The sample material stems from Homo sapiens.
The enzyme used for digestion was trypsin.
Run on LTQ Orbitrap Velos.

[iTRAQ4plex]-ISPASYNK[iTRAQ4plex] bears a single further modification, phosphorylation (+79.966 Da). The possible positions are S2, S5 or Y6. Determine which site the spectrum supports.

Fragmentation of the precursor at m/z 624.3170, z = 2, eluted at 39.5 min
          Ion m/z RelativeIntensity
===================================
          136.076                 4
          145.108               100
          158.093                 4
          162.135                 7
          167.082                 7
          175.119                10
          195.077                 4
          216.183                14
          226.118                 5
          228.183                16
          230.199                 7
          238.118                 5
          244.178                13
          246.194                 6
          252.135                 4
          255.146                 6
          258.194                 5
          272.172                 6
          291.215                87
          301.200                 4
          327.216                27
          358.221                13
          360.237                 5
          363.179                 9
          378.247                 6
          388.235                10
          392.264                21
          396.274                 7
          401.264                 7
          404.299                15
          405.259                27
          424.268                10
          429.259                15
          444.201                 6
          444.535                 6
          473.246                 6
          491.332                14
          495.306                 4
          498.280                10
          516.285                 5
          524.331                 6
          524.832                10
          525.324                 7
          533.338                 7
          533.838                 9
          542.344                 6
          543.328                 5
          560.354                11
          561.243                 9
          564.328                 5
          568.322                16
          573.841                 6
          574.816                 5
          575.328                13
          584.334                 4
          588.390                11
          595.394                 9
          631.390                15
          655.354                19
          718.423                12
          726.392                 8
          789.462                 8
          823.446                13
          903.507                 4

The site that agrees with y4 at 655.354, y5 at 726.392 and y6 at 823.446 is S2 and not S5. Fits S2, not Y6: y3 at 568.322, y4 at 655.354 and y6 at 823.446. Modification site S2, peptide [iTRAQ4plex]-IS[Phospho]PASYNK[iTRAQ4plex].

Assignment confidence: very high, 99%
Annotation:
imm(Y) 136.08
intact tag 145.11
a1 230.20
b1 258.19
y1 291.22
b2-H3PO4 327.22
y2-NH3 388.24
y2 405.26
b3-H3PO4 424.27
b4-H3PO4 495.31
y3 568.32
parent-H3PO4^2 575.33
y4 655.35
y5 726.39
y6 823.45